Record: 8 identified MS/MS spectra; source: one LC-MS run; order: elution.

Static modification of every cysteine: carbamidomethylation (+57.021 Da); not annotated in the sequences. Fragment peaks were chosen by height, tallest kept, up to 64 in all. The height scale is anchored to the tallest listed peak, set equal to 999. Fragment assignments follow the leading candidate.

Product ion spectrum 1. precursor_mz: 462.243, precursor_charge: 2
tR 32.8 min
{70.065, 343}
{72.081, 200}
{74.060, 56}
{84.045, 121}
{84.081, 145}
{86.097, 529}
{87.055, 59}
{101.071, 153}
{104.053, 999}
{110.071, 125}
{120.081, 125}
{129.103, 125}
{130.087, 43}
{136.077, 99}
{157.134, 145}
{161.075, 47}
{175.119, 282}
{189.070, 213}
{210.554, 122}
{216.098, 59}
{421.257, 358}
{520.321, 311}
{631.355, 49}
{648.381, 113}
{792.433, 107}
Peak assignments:
mz,ion
175.119,y1
421.257,y3
520.321,y4
648.381,y5
792.433,y7
189.070,b2
631.355,y5-NH3
161.075,a2
216.098,internal-SQ
72.081,imm V
84.045,imm Q-NH3
101.071,imm Q
104.053,imm M
120.081,imm F
Likeliest peptide: MGSQVFVR
Confidence in the match: 0.99
Measured neutral mass: 922.471 Da

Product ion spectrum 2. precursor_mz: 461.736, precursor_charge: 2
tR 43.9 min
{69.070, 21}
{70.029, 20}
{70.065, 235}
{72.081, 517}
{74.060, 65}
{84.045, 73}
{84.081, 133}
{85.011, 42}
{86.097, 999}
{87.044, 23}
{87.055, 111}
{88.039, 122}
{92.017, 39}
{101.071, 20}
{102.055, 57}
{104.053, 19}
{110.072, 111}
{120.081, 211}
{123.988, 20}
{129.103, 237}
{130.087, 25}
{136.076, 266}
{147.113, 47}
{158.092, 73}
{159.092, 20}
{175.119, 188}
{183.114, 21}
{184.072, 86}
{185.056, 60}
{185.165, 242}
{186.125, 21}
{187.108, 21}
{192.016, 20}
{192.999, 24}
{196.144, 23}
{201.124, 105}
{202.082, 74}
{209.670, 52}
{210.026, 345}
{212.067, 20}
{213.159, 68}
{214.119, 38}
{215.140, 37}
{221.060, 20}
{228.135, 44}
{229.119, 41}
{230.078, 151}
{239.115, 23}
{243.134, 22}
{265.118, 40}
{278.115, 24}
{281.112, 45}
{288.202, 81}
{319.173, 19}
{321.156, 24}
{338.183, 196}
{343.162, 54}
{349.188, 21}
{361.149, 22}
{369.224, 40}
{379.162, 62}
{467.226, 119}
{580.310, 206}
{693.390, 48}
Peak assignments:
mz,ion
175.119,y1
338.183,y2
467.226,y3
580.310,y4
693.390,y5
230.078,b2
343.162,b3
158.092,y1-NH3
321.156,y2-NH3
212.067,b2-H2O
87.055,a1
202.082,a2
201.124,internal-DI-CO
215.140,internal-LE-CO
229.119,internal-DI
243.134,internal-LE
84.045,imm E-H2O
86.097,imm L/I
88.039,imm D
102.055,imm E
136.076,imm Y
Likeliest peptide: NDILEYR
Confidence in the match: 0.99
Measured neutral mass: 921.457 Da

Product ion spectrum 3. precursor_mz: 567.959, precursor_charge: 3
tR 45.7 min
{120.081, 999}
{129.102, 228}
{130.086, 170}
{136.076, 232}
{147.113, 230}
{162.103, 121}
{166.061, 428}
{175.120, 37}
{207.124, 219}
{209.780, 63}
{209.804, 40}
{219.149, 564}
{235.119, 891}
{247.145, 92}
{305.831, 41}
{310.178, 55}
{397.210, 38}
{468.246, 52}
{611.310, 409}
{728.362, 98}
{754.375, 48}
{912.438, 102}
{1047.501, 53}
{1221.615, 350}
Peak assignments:
mz,ion
147.113,y1
310.178,y2
397.210,y3
468.246,y4
1221.615,y10
611.310,y10 2+
728.362,y12 2+
247.145,b2
129.102,y1-H2O
130.086,y1-NH3
219.149,a2
207.124,internal-PH-CO
235.119,internal-PH
754.375,internal-PIREEE
120.081,imm F
136.076,imm Y
Likeliest peptide: FVPHPIREEEASYK
Confidence in the match: 0.90
Measured neutral mass: 1700.855 Da

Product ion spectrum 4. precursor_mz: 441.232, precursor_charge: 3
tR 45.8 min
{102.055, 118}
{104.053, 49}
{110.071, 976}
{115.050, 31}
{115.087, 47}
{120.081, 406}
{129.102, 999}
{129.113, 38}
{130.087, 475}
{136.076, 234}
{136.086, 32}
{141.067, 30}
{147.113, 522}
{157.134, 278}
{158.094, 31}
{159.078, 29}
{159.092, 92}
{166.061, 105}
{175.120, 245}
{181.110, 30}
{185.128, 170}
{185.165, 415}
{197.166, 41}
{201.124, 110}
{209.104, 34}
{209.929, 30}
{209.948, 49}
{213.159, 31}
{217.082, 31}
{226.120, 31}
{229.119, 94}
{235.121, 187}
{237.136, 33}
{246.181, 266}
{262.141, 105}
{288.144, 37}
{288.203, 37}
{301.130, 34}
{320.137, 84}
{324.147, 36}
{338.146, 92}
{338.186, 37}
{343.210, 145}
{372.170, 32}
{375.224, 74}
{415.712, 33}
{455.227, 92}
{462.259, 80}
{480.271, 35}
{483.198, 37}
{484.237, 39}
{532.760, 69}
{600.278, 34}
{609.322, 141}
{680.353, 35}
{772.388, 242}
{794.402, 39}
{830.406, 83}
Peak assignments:
mz,ion
147.113,y1
246.181,y2
375.224,y3
462.259,y4
609.322,y5
772.388,y6
455.227,y7 2+
213.159,b2
129.102,y1-H2O
130.087,y1-NH3
185.165,a2
181.110,internal-AH-CO
201.124,internal-VE-CO
209.104,internal-AH
217.082,internal-SE
229.119,internal-VE
301.130,internal-HY
320.137,internal-EAH-H2O
338.146,internal-EAH
102.055,imm E
110.071,imm H
120.081,imm F
136.076,imm Y
Likeliest peptide: IVEAHYFSEVK
Confidence in the match: 0.99
Measured neutral mass: 1320.674 Da

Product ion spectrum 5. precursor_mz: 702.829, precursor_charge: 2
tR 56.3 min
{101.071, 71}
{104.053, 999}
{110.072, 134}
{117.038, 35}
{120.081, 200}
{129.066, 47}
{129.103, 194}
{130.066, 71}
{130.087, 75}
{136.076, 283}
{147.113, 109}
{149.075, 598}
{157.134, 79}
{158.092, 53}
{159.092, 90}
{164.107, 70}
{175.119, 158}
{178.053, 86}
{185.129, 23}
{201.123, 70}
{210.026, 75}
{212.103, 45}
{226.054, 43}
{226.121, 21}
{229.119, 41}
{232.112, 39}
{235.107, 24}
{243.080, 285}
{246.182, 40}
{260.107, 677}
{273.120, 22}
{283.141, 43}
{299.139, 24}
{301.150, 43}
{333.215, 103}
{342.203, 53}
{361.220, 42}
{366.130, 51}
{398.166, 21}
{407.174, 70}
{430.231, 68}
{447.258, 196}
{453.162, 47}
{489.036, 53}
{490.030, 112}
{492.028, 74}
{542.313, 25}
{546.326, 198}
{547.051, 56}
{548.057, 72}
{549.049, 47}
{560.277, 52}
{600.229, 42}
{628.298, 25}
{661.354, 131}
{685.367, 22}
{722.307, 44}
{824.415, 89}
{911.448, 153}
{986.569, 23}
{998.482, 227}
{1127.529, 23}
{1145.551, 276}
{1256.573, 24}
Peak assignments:
mz,ion
147.113,y1
246.182,y2
333.215,y3
447.258,y4
546.326,y5
661.354,y6
824.415,y7
911.448,y8
998.482,y9
1145.551,y10
260.107,b2
407.174,b3
129.103,y1-H2O
130.087,y1-NH3
430.231,y4-NH3
1256.573,y11-NH3
628.298,y11-H2O 2+
243.080,b2-NH3
232.112,a2
235.107,internal-FS
283.141,internal-VNS-H2O
301.150,internal-VNS
366.130,internal-SYD
453.162,internal-SSYD
101.071,imm Q
104.053,imm M
120.081,imm F
136.076,imm Y
Likeliest peptide: MQFSSYDVNSVK
Confidence in the match: 0.99
Measured neutral mass: 1403.643 Da

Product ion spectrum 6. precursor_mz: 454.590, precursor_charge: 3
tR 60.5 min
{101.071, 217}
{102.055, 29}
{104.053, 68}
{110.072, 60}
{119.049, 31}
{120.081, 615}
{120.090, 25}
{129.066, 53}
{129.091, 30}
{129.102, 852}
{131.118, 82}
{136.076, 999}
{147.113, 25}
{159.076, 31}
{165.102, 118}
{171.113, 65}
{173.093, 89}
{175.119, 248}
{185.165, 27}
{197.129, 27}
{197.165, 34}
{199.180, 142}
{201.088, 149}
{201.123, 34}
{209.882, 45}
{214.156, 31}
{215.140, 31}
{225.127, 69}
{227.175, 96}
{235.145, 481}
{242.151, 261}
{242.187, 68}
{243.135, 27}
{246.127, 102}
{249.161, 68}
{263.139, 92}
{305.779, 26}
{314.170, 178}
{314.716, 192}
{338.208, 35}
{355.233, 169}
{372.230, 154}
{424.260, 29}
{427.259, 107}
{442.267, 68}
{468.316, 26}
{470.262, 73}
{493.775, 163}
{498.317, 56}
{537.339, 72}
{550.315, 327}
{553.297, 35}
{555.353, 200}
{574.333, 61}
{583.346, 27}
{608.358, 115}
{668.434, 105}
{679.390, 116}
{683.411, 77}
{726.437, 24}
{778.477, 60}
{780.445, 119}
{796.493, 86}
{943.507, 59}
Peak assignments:
mz,ion
175.119,y1
314.716,y5 2+
372.230,y6 2+
493.775,y9 2+
550.315,y10 2+
263.139,b2
498.317,y4-NH3
235.145,a2
242.151,internal-LGA
136.076,imm Y
Likeliest peptide: YVLGADDLALRR
Confidence in the match: 0.90
Measured neutral mass: 1360.748 Da

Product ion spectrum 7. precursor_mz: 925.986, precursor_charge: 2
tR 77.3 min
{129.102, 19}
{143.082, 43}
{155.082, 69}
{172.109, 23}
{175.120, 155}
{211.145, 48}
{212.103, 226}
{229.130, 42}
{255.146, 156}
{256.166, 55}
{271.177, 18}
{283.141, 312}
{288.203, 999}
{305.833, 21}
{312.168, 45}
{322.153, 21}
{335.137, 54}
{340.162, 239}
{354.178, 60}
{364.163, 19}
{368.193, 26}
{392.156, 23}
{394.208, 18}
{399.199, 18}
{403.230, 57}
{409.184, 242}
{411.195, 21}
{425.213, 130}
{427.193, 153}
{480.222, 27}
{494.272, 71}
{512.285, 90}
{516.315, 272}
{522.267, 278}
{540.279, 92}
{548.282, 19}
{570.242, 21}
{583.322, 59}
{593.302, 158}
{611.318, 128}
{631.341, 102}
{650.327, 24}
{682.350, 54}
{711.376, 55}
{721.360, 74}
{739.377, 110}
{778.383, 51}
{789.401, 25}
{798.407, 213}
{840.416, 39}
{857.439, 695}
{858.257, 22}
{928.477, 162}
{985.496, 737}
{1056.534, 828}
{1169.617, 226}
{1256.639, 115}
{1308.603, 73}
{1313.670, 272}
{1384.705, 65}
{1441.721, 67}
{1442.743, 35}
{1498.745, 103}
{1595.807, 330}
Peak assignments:
mz,ion
175.120,y1
288.203,y2
403.230,y3
516.315,y4
631.341,y5
857.439,y7
928.477,y8
985.496,y9
1056.534,y10
1169.617,y11
1256.639,y12
1313.670,y13
1384.705,y14
1441.721,y15
1498.745,y16
1595.807,y17
798.407,y17 2+
143.082,b2
256.166,b3
682.350,b9
271.177,y2-NH3
840.416,y7-NH3
789.401,y17-H2O 2+
155.082,internal-PG
211.145,internal-IP
212.103,internal-PGG
283.141,internal-PGGA
340.162,internal-PGGAG
427.193,internal-PGGAGS
570.242,internal-PEDLD
Likeliest peptide: AAIPGGAGSIAGAPEDLDLR
Confidence in the match: 0.99
Measured neutral mass: 1849.957 Da

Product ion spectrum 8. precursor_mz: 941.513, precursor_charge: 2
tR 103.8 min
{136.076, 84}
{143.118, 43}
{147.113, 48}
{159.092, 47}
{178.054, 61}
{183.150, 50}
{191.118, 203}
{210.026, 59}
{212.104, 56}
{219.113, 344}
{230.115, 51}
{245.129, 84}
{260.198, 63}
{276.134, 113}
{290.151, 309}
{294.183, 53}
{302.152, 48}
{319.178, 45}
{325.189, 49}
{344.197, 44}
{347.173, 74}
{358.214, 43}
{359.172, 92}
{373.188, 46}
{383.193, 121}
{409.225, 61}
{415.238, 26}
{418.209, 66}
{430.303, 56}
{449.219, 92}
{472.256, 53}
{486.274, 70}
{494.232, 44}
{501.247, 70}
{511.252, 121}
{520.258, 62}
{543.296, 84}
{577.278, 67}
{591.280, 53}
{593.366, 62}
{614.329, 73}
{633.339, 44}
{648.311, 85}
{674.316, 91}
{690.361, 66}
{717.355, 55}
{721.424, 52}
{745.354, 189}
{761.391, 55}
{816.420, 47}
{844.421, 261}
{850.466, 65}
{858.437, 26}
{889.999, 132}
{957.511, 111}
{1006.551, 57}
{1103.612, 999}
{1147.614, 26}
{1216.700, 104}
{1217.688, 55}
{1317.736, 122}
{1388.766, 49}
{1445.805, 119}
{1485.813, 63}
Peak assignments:
mz,ion
147.113,y1
260.198,y2
430.303,y4
593.366,y5
721.424,y6
850.466,y7
1006.551,y9
1103.612,y10
1216.700,y11
1317.736,y12
1388.766,y13
1445.805,y14
219.113,b2
290.151,b3
543.296,y10-H2O 2+
648.311,b7-H2O
761.391,b8-H2O
191.118,a2
212.104,internal-GAT-H2O
230.115,internal-GAT
276.134,internal-AFG
347.173,internal-AAFG
383.193,internal-PGVE
511.252,internal-PGVEQ
674.316,internal-PGVEQY
136.076,imm Y
Likeliest peptide: FAAFGATLPGVEQYAVLK
Confidence in the match: 0.99
Measured neutral mass: 1881.011 Da

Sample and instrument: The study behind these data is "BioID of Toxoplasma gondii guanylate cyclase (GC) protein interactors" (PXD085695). The sample material stems from Toxoplasma gondii RH. The study looks for proteins that interact with the Toxoplasma gondii guanylate cyclase (GC) complex using BioID proximity labeling. Tachyzoites expressing endogenously tagged GC-BirA-3HA and parental untagged tachyzoites were labeled with biotin, and biotinylated proteins were captured on streptavidin beads and identified by LC-MS/MS, with two biological replicates per line. The sample: strain: RH; material: tachyzoites (purified from human foreskin fibroblasts); treatment: biotin 160 µM; time: 18 h; medium: D10 medium on human foreskin fibroblasts; extract: streptavidin pull-down of biotinylated proteins, on-bead trypsin digest. Enzyme: trypsin. MS/MS acquired on Q Exactive.